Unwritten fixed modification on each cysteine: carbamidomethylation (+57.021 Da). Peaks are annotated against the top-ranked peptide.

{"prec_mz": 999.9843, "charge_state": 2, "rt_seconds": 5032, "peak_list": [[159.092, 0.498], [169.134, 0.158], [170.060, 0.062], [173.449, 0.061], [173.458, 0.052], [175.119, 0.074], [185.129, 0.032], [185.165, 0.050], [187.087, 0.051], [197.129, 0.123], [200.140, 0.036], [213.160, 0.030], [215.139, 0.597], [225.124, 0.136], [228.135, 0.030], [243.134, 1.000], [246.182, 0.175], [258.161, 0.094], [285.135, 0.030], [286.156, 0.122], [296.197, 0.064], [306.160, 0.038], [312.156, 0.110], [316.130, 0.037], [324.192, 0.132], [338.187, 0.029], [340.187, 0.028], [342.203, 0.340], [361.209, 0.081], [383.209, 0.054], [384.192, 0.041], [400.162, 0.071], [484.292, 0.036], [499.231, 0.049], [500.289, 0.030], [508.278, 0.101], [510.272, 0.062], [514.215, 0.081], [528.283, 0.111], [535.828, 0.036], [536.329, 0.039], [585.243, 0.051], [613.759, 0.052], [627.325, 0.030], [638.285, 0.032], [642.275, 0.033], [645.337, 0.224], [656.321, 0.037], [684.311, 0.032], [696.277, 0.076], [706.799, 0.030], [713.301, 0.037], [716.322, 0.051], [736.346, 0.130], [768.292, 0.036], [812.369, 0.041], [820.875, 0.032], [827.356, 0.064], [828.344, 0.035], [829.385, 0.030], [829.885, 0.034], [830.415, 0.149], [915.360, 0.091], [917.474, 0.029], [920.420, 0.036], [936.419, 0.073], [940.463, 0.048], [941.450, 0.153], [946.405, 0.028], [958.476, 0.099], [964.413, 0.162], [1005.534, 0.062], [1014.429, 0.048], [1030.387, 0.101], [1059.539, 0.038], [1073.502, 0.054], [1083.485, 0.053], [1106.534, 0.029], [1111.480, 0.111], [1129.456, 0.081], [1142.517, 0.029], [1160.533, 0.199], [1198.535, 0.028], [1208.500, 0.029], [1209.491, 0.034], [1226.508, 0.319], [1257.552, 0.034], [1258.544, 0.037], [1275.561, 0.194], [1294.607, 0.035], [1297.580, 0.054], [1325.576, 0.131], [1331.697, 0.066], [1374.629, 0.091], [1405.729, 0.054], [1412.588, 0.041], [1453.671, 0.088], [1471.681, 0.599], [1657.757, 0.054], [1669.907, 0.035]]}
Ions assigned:
159.09,immonium W
169.13,internal PV-CO
185.17,internal IV-CO
197.13,internal PV
213.16,internal IV
215.14,a2
225.12,b2-H2O
243.13,b2
246.18,y2
258.16,internal VW-CO
285.14,internal HF
286.16,internal VW
312.16,internal PVD
324.19,b3-H2O
342.20,b3
361.21,y3
383.21,internal VWP
400.16,internal HFD
499.23,internal HFDV
500.29,a4
508.28,y4
510.27,b4-H2O
514.22,internal PVDSD
528.28,b4
627.33,y5-H2O
638.29,y11++
642.28,internal PVDSDQ
645.34,y5
736.35,y13++
820.88,y14-NH3++
829.39,y14++
829.89,y14++ isotope
830.42,y7
940.46,y8-H2O
941.45,y8-NH3
958.48,y8
1073.50,y9
1142.52,y10-H2O
1160.53,y10
1257.55,y11-H2O
1258.54,y11-NH3
1275.56,y11
1374.63,y12
1453.67,y13-H2O
1471.68,y13
1657.76,y14
Best candidate: EIVWPVDSDQGQHFDVK
ID confidence: 0.99
Mods: none
Chemical formula: C90H131N23O29
Monoisotopic mass: 1997.9483 Da
Mass error: +2.9 ppm
Bonds covered: 13 of 16
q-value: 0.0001
Stretches of unproven order: E1-I2, G11-Q12, V16-K17

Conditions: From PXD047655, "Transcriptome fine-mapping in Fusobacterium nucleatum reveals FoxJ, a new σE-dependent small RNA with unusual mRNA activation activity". Source organism: Fusobacterium nucleatum subsp. nucleatum ATCC 23726. Experimental condition: strain: ATCC 23726; material: cells; genome: NZ_CP028109.1. Enzymatic digestion was performed using trypsin. The fragmentation method was HCD, and the measurements were made on Orbitrap Fusion.